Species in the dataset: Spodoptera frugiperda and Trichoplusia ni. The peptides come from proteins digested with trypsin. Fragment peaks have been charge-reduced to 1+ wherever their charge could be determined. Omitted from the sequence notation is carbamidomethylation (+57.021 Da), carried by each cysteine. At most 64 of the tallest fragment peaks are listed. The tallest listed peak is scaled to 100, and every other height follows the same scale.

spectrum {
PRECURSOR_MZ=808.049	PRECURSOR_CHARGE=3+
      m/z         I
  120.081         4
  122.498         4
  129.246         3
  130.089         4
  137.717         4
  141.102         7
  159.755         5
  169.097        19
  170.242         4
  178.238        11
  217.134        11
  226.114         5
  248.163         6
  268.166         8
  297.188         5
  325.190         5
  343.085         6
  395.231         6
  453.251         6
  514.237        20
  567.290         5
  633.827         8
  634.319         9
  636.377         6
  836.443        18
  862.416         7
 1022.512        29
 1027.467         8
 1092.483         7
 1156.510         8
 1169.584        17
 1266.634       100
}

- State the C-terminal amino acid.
  That is lysine (K).

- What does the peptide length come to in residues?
  It has 24 residues.

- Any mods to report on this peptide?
  Yes, modified as follows: oxidation on M9.

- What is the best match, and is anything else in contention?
  PAVGGAGGM(ox)QNAEPFGEEALQFTK - 99%

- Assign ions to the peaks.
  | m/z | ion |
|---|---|
| 1266.634 | y11 |
| 1022.512 | y9 |
| 169.097 | b2 |
| 836.443 | y7 |
| 1169.584 | y10 |
| 268.166 | b3 |
| 633.827 | y11 2+ |
| 1156.510 | b13 |
| 1027.467 | b12 |
| 141.102 | a2 |
| 248.163 | y2 |
| 453.251 | b6 |
| 395.231 | y3 |
| 636.377 | y5 |
| 567.290 | b8 |
| 325.190 | b4 |
| 120.081 | imm F |

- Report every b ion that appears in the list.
  b2, b3, b4, b6, b8, b12 and b13.

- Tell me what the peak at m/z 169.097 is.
  m/z 169.097 is b2: the first 2 residues (PA), charge 1+.

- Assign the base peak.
  Ion y11 is the peak at m/z 1266.634: the last 11 residues (PFGEEALQFTK), charge 1+.